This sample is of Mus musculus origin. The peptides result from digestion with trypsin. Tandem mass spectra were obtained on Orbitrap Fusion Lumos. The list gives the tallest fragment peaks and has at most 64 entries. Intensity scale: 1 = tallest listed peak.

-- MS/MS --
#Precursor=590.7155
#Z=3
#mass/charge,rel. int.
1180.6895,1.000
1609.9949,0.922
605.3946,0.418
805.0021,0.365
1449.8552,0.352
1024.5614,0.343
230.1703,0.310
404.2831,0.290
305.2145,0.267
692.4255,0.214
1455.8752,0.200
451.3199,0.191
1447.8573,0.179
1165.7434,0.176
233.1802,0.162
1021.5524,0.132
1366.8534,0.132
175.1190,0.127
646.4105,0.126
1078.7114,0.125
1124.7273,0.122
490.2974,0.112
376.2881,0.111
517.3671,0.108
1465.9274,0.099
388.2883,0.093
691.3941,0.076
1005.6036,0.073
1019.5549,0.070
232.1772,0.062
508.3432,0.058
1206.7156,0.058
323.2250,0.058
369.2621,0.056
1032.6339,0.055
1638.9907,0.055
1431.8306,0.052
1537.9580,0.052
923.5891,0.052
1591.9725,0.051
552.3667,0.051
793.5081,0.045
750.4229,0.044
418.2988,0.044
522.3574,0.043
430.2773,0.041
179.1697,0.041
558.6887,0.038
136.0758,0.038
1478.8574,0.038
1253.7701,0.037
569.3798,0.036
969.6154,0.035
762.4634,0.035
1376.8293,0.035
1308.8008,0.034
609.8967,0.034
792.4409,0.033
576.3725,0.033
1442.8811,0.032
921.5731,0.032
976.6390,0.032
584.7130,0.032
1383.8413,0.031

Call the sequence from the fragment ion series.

The precursor at m/z 590.7155, charge 3+, has a neutral mass of 1769.125 Da.

y ions: C-terminus first, starting mass water plus a proton (19.018):
y1 451.3199: +432.3021 = K(+304.21)
y2 508.3432: +57.0233 = G
y3 605.3946: +97.0514 = P
y4 692.4255: +87.0309 = S
y5 1124.7273: +432.3018 = K(+304.21)
y6 1253.7701: +129.0428 = E
y7 1366.8534: +113.0833 = L/I
Subtract the last y ion from the whole peptide (MH+): 403.28 = V with the terminal +304.21

We read the b series from the N-terminus, starting from a proton (1.007):
b1 404.2831: +403.2758 = V with the terminal +304.21
b2 517.3671: +113.0840 = L/I
b3 646.4105: +129.0434 = E
b4 1078.7114: +432.3009 = K(+304.21)
b5 1165.7434: +87.0320 = S
MH+ - H2O - last b ion: 586.38 = residues not identified by this step

Spectrum assigned to [TMTpro]-VLEK[TMTpro]SPGK[TMTpro] (calc. 1769.123 Da). The steps do not tell L from I, so the letters chosen there are not shown by the ladders.

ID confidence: 0.99
Marked peaks: [(305.2145, "cleaved tag"), (376.2881, "a1+"), (404.2831, "b1+"), (451.3199, "y1+"), (508.3432, "y2+"), (517.3671, "b2+"), (584.7130, "precursor-H2O+++"), (605.3946, "y3+"), (646.4105, "b3+"), (692.4255, "y4+"), (762.4634, "internal LEK[TMTpro]S"), (1078.7114, "b4+"), (1124.7273, "y5+"), (1165.7434, "b5+"), (1253.7701, "y6+"), (1366.8534, "y7+")]